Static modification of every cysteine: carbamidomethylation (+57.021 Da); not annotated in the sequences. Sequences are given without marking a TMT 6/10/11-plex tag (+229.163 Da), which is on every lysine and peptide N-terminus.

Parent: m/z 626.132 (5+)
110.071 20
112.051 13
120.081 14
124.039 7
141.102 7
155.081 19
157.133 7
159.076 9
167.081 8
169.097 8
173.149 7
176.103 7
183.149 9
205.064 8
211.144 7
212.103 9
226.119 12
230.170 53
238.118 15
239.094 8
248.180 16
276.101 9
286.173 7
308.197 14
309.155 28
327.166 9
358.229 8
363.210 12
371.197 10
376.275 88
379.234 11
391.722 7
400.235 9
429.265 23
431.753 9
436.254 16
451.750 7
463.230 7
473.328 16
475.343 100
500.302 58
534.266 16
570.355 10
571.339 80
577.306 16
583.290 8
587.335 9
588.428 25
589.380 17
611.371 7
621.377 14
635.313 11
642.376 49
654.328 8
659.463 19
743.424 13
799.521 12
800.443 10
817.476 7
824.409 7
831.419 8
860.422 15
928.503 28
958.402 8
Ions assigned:
* 376.28 = y1
* 475.34 = y2
* 588.43 = y3
* 659.46 = y4
* 621.38 = y10²⁺
* 358.23 = b2
* 429.27 = b3
* 500.30 = b4
* 571.34 = b5
* 642.38 = b6
* 743.42 = b7
* 800.44 = b8
* 928.50 = b9
* 799.52 = y6-CH4SO
* 589.38 = y10-CH4SO²⁺
* 141.10 = int AP-CO
* 155.08 = int PG
* 159.08 = int TG
* 169.10 = int AP
* 183.15 = int PL-CO
* 205.06 = int GM(ox)
* 211.14 = int PL
* 226.12 = int QP
* 276.10 = int AGM(ox)
* 308.20 = int PPL
* 327.17 = int PGTA
* 379.23 = int APPL
* 436.25 = int PPLAG
* 583.29 = int PPLAGM(ox)
* 230.17 = intact tag
Call: GAAAAATGQPGTAPAGT(ph)PGAPPLAGM(ox)AIVK (confidence 60%) / GAAAAATGQPGT(ph)APAGTPGAPPLAGM(ox)AIVK (confidence 30%)
Source protein: Transcription intermediary factor 1-beta (TRIM28, Q13263)
Location: 525-554

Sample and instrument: The sample analysed here came from Homo sapiens. Protein digestion was performed with trypsin. MS/MS acquired on Q Exactive.